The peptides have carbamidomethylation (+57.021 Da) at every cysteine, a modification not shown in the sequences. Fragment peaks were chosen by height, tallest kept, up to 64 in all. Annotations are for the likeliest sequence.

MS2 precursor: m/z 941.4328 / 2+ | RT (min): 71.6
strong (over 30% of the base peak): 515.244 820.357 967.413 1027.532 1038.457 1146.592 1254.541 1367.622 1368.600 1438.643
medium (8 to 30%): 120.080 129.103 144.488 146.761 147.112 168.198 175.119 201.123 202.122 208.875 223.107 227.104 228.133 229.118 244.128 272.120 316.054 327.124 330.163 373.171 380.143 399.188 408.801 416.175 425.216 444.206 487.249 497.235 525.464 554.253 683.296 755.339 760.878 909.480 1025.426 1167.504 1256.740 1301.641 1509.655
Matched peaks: y1+ +R (175.119), y3+ +YS (425.216), y4+ +E (554.253), y5+ +E (683.296), y6+ +H (820.357), y7+ +F (967.413), y8+ +A (1038.457), y9+ +E (1167.504), y10+ +S (1254.541), y11+ +L (1367.622), y12+ +A (1438.643), y13++ +A (755.339), b3+ +SGV (244.128), b4+ +E (373.171), b5+ +A (444.206), b6+ +A (515.244), b6-H2O+ (497.235), a6+ (487.249), internal LS (201.123), internal VE (229.118), internal LSE (330.163), internal EYS (380.143), imm. F (120.080)
Top candidate: SGVEAALSEAFHEEYSR (0.99)
PTMs: none
Species: Homo sapiens
Residues the ladder does not order: S1-V3, Y15-S16

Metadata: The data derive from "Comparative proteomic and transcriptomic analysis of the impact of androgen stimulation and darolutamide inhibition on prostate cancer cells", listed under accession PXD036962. This sample is of Homo sapiens origin. Androgen-sensitive VCaP prostate cancer cells were stimulated with the synthetic androgen R1881 and treated with the AR antagonist darolutamide, and profiled by label-free proteomics at two time points. The study compares protein responses with transcript responses to androgen stimulation and AR inhibition. Proteins were subjected to digestion with trypsin. Instrument: Q Exactive Plus, HCD.